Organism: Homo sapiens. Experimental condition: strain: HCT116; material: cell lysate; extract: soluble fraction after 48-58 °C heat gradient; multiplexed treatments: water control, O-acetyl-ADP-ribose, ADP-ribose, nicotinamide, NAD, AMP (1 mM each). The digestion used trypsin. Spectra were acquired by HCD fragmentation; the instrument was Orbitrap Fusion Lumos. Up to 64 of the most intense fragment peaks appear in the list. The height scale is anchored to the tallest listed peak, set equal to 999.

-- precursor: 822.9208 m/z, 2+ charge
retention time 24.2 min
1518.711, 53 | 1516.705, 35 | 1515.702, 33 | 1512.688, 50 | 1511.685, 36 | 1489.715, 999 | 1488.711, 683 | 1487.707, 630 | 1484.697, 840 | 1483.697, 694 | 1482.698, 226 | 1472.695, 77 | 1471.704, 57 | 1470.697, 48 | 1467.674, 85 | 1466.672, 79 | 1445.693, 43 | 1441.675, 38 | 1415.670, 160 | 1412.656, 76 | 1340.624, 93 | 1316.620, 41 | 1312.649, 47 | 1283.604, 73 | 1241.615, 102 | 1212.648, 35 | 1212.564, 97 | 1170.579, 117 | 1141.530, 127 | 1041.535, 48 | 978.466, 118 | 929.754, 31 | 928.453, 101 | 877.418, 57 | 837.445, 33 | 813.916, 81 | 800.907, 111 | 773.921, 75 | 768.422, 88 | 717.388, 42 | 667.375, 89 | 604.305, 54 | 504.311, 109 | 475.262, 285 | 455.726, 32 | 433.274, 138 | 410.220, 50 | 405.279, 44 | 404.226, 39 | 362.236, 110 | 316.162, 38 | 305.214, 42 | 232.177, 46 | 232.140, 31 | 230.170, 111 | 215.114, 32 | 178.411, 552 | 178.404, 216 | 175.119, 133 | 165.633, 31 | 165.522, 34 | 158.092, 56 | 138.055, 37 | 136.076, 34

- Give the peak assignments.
  y1 +R (175.12), y2 +G (232.14), y4 +AT (404.23), y5 +A (475.26), y6 +E (604.31), y7 +L (717.39), y8 +C(cam) (877.42), y9 +T (978.47), y10 +Y (1141.53), y11 +A (1212.56), y12 +A (1283.60), b1 +(tmtpro)-G (362.24), b2 +A (433.27), b3 +A (504.31), b4 +Y (667.38), b5 +T (768.42), b6 +C(cam) (928.45), b7 +L (1041.54), b8 +E (1170.58), b9 +A (1241.62), b10 +A (1312.65), y1-NH3 (158.09), y2-NH3 (215.11), y3-NH3 (316.16), a2 (405.28), p-H2O^2+ (813.92), imm. Y (136.08), intact tag (305.21)

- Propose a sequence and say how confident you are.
  (tmtpro)-GAAYTC(cam)LEAATGR
Probability correct: 99%

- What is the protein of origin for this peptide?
  Aminopeptidase B (RNPEP, Q9H4A4), residues 364 to 376.

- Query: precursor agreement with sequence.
  The theoretical m/z is 822.9204, which gives an error of +0.5 ppm.

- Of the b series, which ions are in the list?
  b1, b2, b3, b4, b5, b6, b7, b8, b9 and b10.

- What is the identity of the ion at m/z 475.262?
  The signal at m/z 475.262 corresponds to y5, namely the last 5 residues (AATGR), charge 1+.